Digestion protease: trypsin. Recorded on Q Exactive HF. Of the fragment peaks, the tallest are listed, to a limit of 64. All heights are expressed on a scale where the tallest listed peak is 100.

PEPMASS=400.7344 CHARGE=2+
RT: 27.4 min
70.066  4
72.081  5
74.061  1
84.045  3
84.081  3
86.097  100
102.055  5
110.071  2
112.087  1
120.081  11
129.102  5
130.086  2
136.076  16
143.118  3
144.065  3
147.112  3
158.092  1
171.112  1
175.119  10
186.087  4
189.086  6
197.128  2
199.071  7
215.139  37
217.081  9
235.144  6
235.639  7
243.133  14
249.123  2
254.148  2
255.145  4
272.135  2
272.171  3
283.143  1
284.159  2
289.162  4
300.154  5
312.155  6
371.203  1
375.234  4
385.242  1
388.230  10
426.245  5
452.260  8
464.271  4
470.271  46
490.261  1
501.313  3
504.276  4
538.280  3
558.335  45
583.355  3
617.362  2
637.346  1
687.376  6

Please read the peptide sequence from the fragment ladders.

For precursor m/z 400.7344 and charge 2+: neutral mass 799.454 Da.

y ladder, read from the C-terminal end, beginning with water plus a proton (19.018):
y1 175.119: +156.101 = R
y2 289.162: +114.043 = N
y3 388.230: +99.068 = V
y4 501.313: +113.083 = L/I
y5 558.335: +57.022 = G
y6 687.376: +129.041 = E
Step from the final y ion to the whole peptide (MH+): 113.09 = L/I

The b-ion series, read from the N-terminus, with a start of 1.007 (one proton):
b2 243.133: +242.126 = a gap that may be E + L/I, or K + N (this step gives no order)
b3 300.154: +57.021 = G

Match: LEGIVNR, calculated mass 799.455 Da. Telling L from I takes more than these masses.

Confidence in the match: very strong
Fragment ions:
Imm-V	72.081
Imm-E-H2O	84.045
Imm-L/I	86.097
Imm-E	102.055
Imm-R-NH3	112.087
internal GI-CO	143.118
y(1)-NH3	158.092
internal GI	171.112
y(1)	175.119
a(2)	215.139
b(2)	243.133
y(2)-NH3	272.135
y(2)	289.162
b(3)	300.154
y(3)-NH3	371.203
y(3)	388.230
y(4)	501.313
y(5)	558.335
y(6)	687.376